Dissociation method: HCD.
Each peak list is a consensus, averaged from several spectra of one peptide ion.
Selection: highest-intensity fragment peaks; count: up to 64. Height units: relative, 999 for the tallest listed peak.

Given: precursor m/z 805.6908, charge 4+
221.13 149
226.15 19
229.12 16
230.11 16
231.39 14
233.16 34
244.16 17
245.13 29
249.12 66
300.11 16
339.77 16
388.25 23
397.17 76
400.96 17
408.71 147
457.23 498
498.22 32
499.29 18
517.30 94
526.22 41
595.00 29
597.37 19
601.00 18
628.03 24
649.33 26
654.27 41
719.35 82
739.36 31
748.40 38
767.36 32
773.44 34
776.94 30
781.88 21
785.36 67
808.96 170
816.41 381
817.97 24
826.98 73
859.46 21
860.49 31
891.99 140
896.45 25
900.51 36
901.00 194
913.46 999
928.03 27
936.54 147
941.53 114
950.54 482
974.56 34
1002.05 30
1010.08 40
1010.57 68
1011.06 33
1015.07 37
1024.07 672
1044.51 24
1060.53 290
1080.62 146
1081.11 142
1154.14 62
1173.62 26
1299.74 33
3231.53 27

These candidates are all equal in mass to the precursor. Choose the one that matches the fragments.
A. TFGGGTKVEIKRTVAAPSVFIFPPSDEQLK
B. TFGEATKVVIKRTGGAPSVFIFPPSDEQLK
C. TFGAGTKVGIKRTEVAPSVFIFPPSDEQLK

TFGGGTKVEIKRTVAAPSVFIFPPSDEQLK, labeled A.

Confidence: almost certain, 99%
Ions assigned:
  388.25 y3
  517.30 y4
  719.35 y6
  816.41 y7
  408.71 y7²⁺
  913.46 y8
  457.23 y8²⁺
  1060.53 y9
  1173.62 y10
  900.51 y24³⁺
  249.12 b2
  649.33 b7
  748.40 b8
  773.44 b15²⁺
  808.96 b16²⁺
  901.00 b18²⁺
  601.00 b18³⁺
  950.54 b19²⁺
  1024.07 b20²⁺
  1080.62 b21²⁺
  1154.14 b22²⁺
  499.29 y4-H2O
  891.99 b18-H2O²⁺
  941.53 b19-H2O²⁺
  1015.07 b20-H2O²⁺
  221.13 a2
  229.12 internal VE
  245.13 internal FP
  300.11 internal PSD
  397.17 internal PPSD
  526.22 internal PPSDE
  654.27 internal PPSDEQ
  1081.11 b21²⁺ isotope